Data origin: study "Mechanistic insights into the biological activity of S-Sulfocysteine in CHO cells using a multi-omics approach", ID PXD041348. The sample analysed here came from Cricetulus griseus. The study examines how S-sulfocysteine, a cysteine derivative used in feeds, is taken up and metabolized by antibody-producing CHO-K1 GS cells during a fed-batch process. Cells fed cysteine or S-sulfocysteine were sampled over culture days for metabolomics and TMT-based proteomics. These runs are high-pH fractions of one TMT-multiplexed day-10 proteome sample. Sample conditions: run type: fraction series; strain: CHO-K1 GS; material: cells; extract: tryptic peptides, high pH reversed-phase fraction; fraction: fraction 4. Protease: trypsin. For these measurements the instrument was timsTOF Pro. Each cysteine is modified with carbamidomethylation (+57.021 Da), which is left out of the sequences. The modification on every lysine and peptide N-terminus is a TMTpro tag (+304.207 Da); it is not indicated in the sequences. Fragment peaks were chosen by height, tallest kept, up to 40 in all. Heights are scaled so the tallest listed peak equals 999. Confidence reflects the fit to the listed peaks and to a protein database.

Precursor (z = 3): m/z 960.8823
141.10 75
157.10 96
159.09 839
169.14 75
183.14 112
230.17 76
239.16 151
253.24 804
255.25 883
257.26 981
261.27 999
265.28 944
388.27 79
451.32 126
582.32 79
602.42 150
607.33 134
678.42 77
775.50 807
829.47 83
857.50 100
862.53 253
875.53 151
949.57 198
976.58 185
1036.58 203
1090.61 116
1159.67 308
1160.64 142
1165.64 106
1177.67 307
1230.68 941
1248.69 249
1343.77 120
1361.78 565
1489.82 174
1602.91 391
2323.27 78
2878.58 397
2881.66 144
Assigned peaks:
- y1 +K, 451.32
- y4 +PNL, 775.50
- y5 +S, 862.53
- y6 +S, 949.57
- y7 +S, 1036.58
- y8 +E, 1165.64
- b3 +ILA, 602.42
- b5 +SW, 875.53
- b6 +T, 976.58
- b7 +N, 1090.61
- b8 +S, 1177.67
- b9 +A, 1248.69
- b10 +I, 1361.78
- b11 +Q, 1489.82
- b12 +I, 1602.91
- b8-NH3, 1160.64
- b9-H2O, 1230.68
- b10-H2O, 1343.77
- imm W, 159.09
Peptide: ILASWTNSAIQILESSSPNLK
Est. probability: 0.99
Modified residues: only the fixed ones
Molecular formula: C117[13C]14H216N28[15N]4O39
Monoisotopic mass: 2879.6254 Da
Mass error: -0.1 ppm
Share of listed intensity explained: 47%
Bond coverage: 15 of 20
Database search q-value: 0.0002
Order not fixed by the main ion series: I1-A3, S4-W5, P18-L20